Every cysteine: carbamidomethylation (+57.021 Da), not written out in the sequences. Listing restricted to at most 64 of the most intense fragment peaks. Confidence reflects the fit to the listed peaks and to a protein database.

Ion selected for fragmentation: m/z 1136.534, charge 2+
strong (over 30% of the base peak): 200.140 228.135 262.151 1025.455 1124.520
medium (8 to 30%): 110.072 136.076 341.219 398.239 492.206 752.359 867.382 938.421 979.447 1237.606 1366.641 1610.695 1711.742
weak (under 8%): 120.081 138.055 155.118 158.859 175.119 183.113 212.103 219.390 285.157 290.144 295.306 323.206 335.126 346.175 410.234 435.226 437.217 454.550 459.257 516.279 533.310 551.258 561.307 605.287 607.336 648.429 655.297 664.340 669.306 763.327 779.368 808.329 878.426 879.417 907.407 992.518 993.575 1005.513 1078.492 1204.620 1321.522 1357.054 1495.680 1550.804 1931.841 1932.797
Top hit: NILGYTDEELVSADFIS(fo)DSR - moderate / NILGYTDEELVSADFISDS(fo)R - very low
Taxon: Trypanosoma brucei
Neutral mass: 2271.053 Da
Ion assignments (best match): 175.119 = y(1), 262.151 = y(2), 492.206 = y(4), 605.287 = y(5), 752.359 = y(6), 867.382 = y(7), 938.421 = y(8), 1025.455 = y(9), 1124.520 = y(10), 1237.606 = y(11), 1366.641 = y(12), 1495.680 = y(13), 1610.695 = y(14), 1711.742 = y(15), 1931.841 = y(17), 228.135 = b(2), 341.219 = b(3), 398.239 = b(4), 561.307 = b(5), 323.206 = b(3)-H2O, 200.140 = a(2), 533.310 = a(5), 435.226 = int LGYT, 120.081 = imm F, 136.076 = imm Y

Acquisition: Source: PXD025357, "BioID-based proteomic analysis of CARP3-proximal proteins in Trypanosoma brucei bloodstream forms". The analysed material came from Trypanosoma brucei. Recorded for this sample: material: cells; time: bloodstream form. Enzymatic digestion was performed using trypsin. The peptides were measured on Q Exactive. Fragment m/z values are singly charged equivalents where a charge could be assigned, and as recorded otherwise.